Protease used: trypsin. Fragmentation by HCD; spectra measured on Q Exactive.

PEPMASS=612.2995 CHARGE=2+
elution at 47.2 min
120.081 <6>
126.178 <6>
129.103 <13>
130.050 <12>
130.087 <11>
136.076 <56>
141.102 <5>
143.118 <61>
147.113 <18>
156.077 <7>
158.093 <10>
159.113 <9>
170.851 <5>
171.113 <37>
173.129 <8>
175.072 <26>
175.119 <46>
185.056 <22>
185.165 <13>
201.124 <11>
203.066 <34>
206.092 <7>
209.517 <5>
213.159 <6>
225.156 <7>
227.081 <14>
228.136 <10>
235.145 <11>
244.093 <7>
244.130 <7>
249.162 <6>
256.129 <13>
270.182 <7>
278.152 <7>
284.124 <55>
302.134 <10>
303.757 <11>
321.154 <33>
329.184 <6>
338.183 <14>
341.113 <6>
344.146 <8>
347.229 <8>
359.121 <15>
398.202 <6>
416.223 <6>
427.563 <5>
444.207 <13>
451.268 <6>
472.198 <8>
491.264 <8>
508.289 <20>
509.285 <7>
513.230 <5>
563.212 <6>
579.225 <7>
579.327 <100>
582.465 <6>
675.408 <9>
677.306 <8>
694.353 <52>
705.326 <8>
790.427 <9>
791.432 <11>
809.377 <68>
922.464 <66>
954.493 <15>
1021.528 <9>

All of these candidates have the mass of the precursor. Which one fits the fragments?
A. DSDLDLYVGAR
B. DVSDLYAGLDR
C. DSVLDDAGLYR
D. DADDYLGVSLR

Answer: C
Per candidate, the matched b and y ions number 3 for A, 4 for B, 11 for C and 1 for D.

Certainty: firm, 99%
Peak annotations: y5 (579.33) | y7 (809.38) | y8 (922.46) | internal GL-CO (143.12) | Y immonium (136.08) | b3-H2O (284.12) | y6 (694.35) | y1 (175.12) | internal GL (171.11) | b2 (203.07) | y2-NH3 (321.15) | a2 (175.07) | b2-H2O (185.06) | y4 (508.29) | internal DDAG (359.12) | y2 (338.18) | internal VL-CO (185.17) | y1-NH3 (158.09) | b3 (302.13) | y9 (1021.53) | internal LDD (344.15) | y4-NH3 (491.26) | internal DAG (244.09) | y3 (451.27) | internal VL (213.16)